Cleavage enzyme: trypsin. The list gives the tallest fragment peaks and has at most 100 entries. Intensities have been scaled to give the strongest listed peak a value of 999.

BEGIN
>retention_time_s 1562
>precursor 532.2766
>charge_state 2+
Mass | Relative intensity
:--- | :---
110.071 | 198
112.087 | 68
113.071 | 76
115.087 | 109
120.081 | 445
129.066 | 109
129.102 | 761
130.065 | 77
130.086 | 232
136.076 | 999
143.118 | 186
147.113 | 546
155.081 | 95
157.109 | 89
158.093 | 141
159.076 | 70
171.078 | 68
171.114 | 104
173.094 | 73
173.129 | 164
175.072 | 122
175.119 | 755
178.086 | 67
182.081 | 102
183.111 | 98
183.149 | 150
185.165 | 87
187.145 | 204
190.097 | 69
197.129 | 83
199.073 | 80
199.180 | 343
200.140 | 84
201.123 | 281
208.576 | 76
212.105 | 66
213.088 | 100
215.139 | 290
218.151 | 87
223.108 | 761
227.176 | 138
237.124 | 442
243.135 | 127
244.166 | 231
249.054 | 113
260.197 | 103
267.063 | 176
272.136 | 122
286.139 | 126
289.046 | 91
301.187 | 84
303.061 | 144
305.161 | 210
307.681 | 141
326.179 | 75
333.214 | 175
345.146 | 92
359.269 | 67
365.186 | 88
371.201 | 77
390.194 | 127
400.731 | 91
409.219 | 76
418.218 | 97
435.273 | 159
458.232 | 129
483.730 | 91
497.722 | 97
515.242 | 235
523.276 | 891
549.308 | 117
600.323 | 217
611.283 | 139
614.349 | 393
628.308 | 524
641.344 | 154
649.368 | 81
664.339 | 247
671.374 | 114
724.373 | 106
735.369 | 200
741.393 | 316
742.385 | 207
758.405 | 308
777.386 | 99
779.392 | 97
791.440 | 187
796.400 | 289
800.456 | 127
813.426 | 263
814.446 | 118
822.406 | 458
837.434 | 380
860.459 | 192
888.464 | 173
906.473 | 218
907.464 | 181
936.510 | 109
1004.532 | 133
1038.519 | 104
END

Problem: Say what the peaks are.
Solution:
* 147.113 = y1
* 218.151 = y2
* 365.186 = y3
* 549.308 = y5
* 664.339 = y6
* 735.369 = y7
* 822.406 = y8
* 129.066 = b2
* 515.242 = b6
* 129.102 = y1-H2O
* 130.086 = y1-NH3
* 200.140 = y2-H2O
* 201.123 = y2-NH3
* 301.187 = y3-CH4SO
* 671.374 = y7-CH4SO
* 758.405 = y8-CH4SO
* 523.276 = prec-H2O^2

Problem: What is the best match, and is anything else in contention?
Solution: AGISADALM(+15.99)AK (prob. 99%)